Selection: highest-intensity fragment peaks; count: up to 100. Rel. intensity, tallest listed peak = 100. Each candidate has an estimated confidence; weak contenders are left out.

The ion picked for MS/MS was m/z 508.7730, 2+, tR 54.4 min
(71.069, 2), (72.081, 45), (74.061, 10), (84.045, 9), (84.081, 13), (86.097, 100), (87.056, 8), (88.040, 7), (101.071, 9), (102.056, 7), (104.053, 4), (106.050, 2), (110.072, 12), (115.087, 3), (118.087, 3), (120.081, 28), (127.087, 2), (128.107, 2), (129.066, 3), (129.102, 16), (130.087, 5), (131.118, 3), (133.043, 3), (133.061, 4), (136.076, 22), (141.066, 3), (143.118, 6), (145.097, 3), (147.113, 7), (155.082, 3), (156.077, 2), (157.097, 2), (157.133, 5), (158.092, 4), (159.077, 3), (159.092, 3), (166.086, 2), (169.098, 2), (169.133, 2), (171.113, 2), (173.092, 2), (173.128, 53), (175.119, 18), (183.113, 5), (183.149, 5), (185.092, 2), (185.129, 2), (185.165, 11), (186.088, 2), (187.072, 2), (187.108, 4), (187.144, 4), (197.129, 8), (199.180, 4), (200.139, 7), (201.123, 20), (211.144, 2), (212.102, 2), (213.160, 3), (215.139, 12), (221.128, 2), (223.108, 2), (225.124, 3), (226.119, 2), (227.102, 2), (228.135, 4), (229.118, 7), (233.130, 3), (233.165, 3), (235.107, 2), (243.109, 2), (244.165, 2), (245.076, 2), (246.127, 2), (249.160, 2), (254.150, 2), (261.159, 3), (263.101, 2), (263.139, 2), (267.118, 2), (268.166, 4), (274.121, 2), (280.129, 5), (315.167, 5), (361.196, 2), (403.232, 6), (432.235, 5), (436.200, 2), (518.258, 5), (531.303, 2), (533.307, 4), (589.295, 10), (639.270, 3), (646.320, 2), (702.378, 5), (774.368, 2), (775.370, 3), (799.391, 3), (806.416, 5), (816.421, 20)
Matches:
* TVNLADLDR (99%)
Formula: C42H73N13O16
Error: +1.6 ppm
Matched intensity: 52%
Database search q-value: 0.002
Taxon: Giardia intestinalis
Precursor neutral mass: 1015.531 Da
Specificity: one end was not made by the enzyme
Residues whose order the peaks leave open: T1-V2, L7-D8
Annotated peaks:
| m/z | ion |
|---|---|
| 175.119 | y1 |
| 403.232 | y3 |
| 518.258 | y4 |
| 589.295 | y5 |
| 702.378 | y6 |
| 816.421 | y7 |
| 201.123 | b2 |
| 315.167 | b3 |
| 158.092 | y1-17 |
| 799.391 | y7-17 |
| 183.113 | b2-18 |
| 74.061 | a1 |
| 173.128 | a2 |
| 157.133 | int LA-28 |
| 159.077 | int AD-28 |
| 185.129 | int LA |
| 187.072 | int AD |
| 200.139 | int NL-28 |
| 228.135 | int NL |
| 229.118 | int DL |
| 72.081 | V immonium |
| 86.097 | L/I immonium |
| 87.056 | N immonium |
| 88.040 | D immonium |

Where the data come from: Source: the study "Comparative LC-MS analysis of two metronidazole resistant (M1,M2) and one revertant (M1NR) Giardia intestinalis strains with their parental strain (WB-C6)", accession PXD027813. The sample derives from Giardia lamblia ATCC 50803. Experimental condition: material: trophozoite cells; medium: TYI-S-33; strain: WB-C6; genotype: parental, metronidazole sensitive. Enzymatic digestion was performed using trypsin. Setup: Q Exactive Plus, HCD.